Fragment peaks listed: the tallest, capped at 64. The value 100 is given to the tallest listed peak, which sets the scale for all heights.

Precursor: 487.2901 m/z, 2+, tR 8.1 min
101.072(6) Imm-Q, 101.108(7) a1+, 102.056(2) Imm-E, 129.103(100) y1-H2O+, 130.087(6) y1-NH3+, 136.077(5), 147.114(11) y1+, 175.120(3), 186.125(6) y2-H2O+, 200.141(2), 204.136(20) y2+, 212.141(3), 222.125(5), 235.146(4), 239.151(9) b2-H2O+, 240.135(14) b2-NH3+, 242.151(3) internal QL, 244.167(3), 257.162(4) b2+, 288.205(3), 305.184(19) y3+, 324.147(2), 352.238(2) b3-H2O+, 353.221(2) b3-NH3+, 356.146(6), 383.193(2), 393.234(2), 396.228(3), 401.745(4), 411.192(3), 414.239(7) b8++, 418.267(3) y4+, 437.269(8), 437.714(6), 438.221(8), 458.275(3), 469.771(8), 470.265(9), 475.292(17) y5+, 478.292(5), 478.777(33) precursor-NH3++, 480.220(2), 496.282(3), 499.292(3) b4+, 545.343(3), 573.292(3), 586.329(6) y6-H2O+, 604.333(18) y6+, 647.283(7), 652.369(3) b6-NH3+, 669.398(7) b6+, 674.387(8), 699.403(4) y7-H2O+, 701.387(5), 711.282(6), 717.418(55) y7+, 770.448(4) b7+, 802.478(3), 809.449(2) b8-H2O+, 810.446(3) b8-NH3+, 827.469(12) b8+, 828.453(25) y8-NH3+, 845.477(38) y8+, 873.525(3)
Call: KQLEGLTGK
ID confidence: confident
Modified residues: none
Formula: C42H76N12O14
Backbone bonds with an ion: 8 of 8
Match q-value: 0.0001
Source protein: Small ribosomal subunit protein uS3 (rpsC, A0A8S0XVA3)
Location: 88-96
Residues whose order the peaks leave open: none

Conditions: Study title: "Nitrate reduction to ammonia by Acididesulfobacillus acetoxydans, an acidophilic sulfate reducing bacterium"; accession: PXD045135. organism=Acididesulfobacillus acetoxydans. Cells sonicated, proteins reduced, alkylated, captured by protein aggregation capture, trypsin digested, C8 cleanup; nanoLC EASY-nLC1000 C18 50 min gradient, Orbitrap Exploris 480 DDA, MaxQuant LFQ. Experimental condition: strain: DSM 29876; material: cells; medium: anoxic basal medium with glycerol and yeast extract; time: mid-exponential phase; treatment: sulfate as electron acceptor (20 mM sulfate). The digesting enzyme was trypsin. Tandem mass spectra were obtained on Orbitrap Exploris 480 by means of HCD fragmentation.